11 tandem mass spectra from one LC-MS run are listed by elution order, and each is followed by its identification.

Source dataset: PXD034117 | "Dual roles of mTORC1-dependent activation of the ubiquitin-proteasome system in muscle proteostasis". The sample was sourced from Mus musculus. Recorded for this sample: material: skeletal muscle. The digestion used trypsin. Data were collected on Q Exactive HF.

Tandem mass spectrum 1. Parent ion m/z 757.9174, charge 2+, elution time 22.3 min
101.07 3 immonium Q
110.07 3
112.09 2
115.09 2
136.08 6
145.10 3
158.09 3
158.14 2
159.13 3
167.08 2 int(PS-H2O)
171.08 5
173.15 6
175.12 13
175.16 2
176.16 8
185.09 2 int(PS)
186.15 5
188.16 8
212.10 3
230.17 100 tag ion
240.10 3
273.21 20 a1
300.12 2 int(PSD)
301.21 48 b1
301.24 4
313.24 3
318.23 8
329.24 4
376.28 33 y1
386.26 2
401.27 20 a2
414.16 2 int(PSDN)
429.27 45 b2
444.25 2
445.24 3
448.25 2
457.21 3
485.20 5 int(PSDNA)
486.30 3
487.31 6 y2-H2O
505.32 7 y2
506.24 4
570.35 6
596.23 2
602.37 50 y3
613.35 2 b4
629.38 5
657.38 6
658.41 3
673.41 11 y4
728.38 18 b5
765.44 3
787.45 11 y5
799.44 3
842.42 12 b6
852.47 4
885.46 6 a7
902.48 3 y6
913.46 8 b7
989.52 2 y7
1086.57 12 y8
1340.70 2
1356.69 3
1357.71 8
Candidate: [+229.1629]-AQPSDNAPEK[+229.1629], probability 99%
Explained intensity: 73%

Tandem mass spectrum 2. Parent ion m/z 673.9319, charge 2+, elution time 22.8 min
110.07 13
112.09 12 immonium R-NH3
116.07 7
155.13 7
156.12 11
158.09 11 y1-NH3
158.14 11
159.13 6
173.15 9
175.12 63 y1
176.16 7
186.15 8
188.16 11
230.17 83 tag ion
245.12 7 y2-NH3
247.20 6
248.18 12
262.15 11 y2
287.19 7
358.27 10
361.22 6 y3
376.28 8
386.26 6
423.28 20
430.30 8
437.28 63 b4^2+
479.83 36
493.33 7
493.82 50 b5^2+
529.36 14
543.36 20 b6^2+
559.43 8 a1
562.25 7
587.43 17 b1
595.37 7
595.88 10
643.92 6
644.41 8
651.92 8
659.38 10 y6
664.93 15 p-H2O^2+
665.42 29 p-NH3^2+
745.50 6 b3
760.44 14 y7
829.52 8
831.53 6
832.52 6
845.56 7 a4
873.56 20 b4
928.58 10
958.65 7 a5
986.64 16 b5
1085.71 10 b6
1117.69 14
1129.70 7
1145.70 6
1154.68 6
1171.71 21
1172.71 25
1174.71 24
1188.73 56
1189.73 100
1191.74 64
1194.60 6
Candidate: [+229.1629]-K[+229.1629]TGQLVSR, probability 99%
Explained intensity: 44%

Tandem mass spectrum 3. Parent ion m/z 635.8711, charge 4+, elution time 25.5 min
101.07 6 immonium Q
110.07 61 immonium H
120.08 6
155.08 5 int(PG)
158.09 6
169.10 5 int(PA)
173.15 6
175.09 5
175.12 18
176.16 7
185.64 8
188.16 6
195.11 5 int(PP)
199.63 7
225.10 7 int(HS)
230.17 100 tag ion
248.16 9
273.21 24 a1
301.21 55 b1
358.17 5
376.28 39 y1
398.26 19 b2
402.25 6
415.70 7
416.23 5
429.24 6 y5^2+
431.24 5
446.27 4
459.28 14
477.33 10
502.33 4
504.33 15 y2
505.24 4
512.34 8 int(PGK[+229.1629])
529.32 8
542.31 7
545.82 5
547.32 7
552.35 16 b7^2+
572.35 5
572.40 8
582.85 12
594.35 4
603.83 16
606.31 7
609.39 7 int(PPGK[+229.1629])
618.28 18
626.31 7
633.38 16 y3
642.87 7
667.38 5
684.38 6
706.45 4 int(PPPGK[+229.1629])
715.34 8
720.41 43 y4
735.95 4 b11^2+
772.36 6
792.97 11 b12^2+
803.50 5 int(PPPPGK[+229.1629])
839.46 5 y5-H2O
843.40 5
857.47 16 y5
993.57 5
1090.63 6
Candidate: [+229.1629]-APPPPGK[+229.1629]PAAQNVHSEQK[+229.1629], probability 99%
Explained intensity: 62%

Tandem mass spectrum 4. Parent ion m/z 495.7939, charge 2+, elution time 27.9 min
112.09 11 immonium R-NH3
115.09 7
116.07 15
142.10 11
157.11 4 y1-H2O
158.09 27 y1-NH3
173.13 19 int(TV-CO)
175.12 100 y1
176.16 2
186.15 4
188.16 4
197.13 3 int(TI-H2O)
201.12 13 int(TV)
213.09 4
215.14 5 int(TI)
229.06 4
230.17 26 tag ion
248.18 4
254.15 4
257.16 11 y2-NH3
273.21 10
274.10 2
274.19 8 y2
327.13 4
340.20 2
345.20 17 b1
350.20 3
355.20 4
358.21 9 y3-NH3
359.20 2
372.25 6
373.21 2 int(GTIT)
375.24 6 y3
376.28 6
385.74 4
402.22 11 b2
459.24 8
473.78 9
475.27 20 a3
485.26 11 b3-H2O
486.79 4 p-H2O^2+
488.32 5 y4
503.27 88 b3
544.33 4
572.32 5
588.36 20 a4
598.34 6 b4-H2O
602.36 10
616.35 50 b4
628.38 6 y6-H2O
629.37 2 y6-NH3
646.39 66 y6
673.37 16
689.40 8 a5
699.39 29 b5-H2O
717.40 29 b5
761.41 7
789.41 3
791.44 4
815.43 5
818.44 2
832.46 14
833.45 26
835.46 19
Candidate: [+229.1629]-DGTITVR, probability 99%
Explained intensity: 72%

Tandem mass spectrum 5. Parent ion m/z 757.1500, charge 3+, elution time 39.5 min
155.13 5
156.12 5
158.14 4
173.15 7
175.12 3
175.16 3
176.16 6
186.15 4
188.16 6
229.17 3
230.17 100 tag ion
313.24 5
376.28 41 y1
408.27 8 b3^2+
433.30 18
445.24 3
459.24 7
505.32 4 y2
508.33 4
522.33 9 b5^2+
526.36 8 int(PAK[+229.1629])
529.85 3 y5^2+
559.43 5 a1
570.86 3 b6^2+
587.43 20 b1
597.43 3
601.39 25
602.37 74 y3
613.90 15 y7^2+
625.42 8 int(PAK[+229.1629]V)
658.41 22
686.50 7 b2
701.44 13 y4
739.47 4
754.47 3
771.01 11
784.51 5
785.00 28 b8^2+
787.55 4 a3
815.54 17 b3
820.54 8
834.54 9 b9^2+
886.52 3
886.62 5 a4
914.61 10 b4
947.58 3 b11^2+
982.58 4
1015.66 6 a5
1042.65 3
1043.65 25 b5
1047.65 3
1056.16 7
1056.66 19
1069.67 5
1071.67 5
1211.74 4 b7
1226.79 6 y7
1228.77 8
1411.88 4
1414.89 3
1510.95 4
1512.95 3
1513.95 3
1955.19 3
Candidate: [+229.1629]-K[+229.1629]VEVEPAK[+229.1629]VPEK[+229.1629], probability 99%
Explained intensity: 64%

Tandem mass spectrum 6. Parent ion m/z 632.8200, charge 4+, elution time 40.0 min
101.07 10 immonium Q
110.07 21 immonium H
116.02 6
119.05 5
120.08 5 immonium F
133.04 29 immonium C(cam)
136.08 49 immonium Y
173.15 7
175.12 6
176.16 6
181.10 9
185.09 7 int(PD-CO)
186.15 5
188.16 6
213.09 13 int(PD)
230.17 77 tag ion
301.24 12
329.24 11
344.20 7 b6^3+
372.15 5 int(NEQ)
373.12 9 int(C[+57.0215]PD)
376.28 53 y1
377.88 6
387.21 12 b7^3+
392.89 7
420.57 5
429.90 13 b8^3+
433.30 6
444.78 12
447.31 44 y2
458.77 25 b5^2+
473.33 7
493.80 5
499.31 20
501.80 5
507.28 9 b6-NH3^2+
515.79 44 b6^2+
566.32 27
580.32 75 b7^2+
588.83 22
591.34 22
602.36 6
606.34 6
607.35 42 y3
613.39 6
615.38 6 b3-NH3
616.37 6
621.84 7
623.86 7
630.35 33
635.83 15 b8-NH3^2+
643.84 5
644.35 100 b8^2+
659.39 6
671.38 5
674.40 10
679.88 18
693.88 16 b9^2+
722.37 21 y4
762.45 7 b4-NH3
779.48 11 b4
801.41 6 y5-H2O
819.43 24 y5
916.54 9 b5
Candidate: [+229.1629]-RFVFHNEQVYC[+57.0215]PDC[+57.0215]AK[+229.1629], probability 99%
Explained intensity: 70%

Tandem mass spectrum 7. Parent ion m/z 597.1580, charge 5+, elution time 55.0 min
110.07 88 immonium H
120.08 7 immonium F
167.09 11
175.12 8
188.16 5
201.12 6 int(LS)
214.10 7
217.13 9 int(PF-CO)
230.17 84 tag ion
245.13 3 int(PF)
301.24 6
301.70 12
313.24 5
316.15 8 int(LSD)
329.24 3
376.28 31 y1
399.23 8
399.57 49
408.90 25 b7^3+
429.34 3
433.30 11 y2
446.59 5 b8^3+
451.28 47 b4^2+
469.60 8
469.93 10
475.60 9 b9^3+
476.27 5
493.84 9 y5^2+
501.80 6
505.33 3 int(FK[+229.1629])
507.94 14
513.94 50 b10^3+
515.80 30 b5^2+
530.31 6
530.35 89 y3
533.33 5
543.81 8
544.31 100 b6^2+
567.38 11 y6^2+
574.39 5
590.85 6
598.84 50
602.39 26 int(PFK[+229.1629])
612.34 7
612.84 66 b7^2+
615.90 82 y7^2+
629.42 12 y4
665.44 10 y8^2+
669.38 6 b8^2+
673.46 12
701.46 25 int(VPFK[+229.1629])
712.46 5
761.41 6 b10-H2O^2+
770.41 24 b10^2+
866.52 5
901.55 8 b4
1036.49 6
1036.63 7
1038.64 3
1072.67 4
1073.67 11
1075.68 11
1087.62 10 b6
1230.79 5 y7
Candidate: [+229.1629]-K[+229.1629]AQDEGHLSDIVPFK[+229.1629]VPGK[+229.1629], probability 99%
Explained intensity: 74%

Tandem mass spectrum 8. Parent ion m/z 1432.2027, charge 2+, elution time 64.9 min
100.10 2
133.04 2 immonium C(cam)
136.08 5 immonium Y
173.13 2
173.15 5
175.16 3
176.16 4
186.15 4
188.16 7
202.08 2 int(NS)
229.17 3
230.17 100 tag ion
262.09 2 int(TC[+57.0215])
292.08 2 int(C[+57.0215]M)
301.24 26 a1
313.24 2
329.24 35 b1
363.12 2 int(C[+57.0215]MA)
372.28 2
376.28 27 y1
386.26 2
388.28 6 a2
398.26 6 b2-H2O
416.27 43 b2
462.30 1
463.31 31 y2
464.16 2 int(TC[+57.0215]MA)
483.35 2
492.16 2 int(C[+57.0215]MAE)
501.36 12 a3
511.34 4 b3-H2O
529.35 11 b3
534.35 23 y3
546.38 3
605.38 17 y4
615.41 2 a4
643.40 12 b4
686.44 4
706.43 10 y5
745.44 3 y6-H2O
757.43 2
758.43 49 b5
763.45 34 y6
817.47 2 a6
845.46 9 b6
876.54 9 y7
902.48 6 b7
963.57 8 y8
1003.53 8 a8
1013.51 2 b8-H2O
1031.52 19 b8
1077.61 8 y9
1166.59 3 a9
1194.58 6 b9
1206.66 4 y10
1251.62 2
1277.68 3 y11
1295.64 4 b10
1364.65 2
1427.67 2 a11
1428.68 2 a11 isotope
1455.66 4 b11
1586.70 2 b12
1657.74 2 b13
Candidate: [+229.1629]-VSINDSGEYTC[+57.0215]MAENSIGTAASK[+229.1629], probability 99%
Explained intensity: 92%

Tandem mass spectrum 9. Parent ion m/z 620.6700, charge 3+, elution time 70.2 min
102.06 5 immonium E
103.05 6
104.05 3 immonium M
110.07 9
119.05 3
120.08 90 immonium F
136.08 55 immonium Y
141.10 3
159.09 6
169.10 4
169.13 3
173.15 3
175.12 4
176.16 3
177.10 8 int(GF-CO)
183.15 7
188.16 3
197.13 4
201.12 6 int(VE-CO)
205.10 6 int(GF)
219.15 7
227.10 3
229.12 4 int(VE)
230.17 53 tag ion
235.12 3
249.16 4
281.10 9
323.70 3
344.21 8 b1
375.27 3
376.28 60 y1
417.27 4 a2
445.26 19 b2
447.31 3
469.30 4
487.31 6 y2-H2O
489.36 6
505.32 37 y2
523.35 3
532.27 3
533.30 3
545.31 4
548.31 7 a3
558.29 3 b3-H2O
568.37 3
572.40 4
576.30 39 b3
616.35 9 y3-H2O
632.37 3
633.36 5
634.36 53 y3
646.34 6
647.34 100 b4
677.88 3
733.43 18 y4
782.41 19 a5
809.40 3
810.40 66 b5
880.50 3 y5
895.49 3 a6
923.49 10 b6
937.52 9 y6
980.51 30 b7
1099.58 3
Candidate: [+229.1629]-NTMAYIGFVEEK[+229.1629], probability 90%
Explained intensity: 83%

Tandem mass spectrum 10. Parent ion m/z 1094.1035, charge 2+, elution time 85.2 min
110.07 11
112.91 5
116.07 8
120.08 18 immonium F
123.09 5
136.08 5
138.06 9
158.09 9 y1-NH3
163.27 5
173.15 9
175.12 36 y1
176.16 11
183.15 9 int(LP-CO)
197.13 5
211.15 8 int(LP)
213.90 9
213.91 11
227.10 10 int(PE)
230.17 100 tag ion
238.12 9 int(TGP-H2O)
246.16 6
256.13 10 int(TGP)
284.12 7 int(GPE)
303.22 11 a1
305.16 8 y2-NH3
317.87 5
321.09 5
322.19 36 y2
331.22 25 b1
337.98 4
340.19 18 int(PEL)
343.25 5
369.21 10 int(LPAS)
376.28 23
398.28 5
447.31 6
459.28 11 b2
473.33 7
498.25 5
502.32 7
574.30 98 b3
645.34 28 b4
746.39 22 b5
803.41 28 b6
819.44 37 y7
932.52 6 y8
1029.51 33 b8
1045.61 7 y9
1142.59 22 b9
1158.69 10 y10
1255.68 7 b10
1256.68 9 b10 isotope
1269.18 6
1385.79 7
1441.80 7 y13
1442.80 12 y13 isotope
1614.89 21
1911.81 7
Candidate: [+229.1629]-TQDATGPELILPASIEFR, probability 99%
Explained intensity: 76%

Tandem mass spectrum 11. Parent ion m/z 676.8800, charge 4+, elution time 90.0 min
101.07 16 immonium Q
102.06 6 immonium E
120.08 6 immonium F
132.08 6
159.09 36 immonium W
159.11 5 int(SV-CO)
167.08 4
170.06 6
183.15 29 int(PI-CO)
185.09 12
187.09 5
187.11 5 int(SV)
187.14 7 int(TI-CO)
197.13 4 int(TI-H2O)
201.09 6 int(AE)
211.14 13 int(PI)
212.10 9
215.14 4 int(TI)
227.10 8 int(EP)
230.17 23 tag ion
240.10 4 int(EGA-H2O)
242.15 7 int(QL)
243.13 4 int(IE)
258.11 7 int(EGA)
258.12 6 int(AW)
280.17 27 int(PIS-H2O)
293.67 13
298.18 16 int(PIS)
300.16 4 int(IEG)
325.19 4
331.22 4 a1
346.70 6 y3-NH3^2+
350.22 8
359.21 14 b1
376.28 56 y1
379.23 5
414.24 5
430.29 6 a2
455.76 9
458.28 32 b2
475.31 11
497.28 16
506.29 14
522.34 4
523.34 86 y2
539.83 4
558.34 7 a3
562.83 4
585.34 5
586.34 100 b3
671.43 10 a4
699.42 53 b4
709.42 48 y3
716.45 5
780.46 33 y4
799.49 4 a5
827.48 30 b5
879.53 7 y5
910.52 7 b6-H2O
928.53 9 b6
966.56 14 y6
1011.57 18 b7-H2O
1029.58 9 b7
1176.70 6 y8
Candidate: [+229.1629]-EVQLQTTIEGAEPISVAWFK[+229.1629], probability 99%
Explained intensity: 84%